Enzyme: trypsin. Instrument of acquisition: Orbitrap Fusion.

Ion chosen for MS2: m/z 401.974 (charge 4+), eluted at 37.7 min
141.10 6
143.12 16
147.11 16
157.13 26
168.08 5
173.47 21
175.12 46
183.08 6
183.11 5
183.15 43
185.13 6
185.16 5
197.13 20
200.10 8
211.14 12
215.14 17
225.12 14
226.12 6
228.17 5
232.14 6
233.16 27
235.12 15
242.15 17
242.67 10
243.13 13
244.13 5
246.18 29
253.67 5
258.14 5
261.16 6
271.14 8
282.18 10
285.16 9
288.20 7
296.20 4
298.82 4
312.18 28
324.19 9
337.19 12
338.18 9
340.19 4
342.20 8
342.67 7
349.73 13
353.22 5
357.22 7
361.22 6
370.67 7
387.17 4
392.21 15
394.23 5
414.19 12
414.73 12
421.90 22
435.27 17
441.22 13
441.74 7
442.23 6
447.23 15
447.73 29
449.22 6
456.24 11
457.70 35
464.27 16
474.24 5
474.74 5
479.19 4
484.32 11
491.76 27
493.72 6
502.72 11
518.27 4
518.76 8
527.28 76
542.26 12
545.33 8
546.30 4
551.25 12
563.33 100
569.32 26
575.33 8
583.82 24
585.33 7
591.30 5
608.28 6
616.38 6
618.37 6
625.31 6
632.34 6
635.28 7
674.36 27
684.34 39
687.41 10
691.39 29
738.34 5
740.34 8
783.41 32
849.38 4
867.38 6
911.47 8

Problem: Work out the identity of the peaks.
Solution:
y9^2	527.28
y1	175.12
y5	684.34
y6	783.41
y7-NH3^2	447.73
y2	312.18
y8^2	491.76
y4	569.32
y10^2	583.82
y11^3	421.90
a2	215.14
y6^2	392.21
y7-H2O^2	447.23
b2-H2O	225.12
b2	243.13
y3	441.22
y7^2	456.24
internal PIA	282.18
y4^2	285.16
b3-H2O	324.19
y9-NH3^2	518.76
internal AAQ	271.14
b3	342.20
y7	911.47
y5^2	342.67
y11^2	632.34
internal PIAA	353.22
y9-H2O^2	518.27

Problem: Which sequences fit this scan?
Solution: ELVPIAAQVDKEHR [almost certain, 99%]

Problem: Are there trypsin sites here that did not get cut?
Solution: Total missed: 1 (after K11).